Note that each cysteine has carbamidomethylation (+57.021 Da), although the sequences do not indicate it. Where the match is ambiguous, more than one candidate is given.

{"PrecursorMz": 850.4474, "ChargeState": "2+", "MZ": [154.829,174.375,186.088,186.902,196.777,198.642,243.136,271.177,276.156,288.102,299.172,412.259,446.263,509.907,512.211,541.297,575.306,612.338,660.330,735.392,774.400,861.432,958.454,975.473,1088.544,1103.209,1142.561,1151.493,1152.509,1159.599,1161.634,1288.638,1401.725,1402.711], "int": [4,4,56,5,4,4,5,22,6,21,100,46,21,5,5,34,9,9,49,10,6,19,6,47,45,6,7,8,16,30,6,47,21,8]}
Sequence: [Carbamyl]-AALLEAINSAQEGIEK
Confidence in the match: 0.85
Lower-ranked matches: anything else, 0.15
Modifications: carbamylation on the N-terminus
Elemental formula: C72H122N20O27
Monoisotopic mass: 1698.8788 Da
Error: +0.8 ppm
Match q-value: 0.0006
Measured neutral mass: 1698.880 Da
Residues whose order the peaks leave open: A1-A2, A10-Q11, G13-I14, E15-K16
Labelled peaks: y2 (276.156) | y4 (446.263) | y5 (575.306) | y7 (774.400) | y8 (861.432) | y9 (975.473) | y11 (1159.599) | y12 (1288.638) | y13 (1401.725) | b2 (186.088) | b3 (299.172) | b4 (412.259) | b5 (541.297) | b6 (612.338) | y9-NH3 (958.454) | y11-NH3 (1142.561) | a3 (271.177) | internal LE (243.136)

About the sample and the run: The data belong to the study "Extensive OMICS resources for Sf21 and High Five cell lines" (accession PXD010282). The study covers Spodoptera frugiperda and Trichoplusia ni. Sample conditions: strain: High Five; material: cells; extract: tryptic peptides, high pH reversed-phase prefractionated; method: MaxQuant Andromeda peak list, HCD FTMS. Proteolysis: trypsin. Charge deconvolution was applied to those fragments whose charge was readable.